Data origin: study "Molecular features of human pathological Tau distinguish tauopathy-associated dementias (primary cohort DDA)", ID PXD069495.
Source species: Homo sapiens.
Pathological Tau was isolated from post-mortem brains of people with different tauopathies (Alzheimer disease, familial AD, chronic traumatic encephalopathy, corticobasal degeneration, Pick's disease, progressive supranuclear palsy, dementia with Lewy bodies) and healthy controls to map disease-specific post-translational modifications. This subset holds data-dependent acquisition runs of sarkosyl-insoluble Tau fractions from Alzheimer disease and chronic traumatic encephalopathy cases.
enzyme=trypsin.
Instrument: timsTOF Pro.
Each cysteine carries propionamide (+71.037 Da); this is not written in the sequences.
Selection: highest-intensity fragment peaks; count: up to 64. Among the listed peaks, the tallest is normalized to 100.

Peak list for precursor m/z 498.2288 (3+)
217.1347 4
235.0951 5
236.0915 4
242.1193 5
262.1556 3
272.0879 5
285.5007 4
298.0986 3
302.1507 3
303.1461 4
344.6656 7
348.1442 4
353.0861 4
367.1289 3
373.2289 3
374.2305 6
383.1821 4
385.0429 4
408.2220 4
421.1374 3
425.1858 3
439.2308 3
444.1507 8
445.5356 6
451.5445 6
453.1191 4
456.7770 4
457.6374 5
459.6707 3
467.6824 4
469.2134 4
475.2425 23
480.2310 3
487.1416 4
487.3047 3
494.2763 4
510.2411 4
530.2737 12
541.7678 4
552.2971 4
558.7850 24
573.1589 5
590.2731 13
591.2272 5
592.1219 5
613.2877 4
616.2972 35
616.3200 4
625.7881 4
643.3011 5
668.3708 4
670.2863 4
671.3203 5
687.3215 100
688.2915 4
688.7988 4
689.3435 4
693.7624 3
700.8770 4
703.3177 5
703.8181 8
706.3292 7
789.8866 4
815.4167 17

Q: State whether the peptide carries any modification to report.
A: None.

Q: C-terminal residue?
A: R, that is, arginine.

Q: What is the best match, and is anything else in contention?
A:
* SCDGPFKPDHYR: 0.99

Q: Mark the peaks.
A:
| m/z | ion |
|---|---|
| 475.2425 | y(3) |
| 590.2731 | y(4) |
| 687.3215 | y(5) |
| 815.4167 | y(6) |
| 530.2737 | y(8) 2+ |
| 558.7850 | y(9) 2+ |
| 616.2972 | y(10) 2+ |
| 703.3177 | y(11) 2+ |
| 469.2134 | y(11) 3+ |
| 302.1507 | int. GPF |
| 703.8181 | y(11) 2+ M+1 |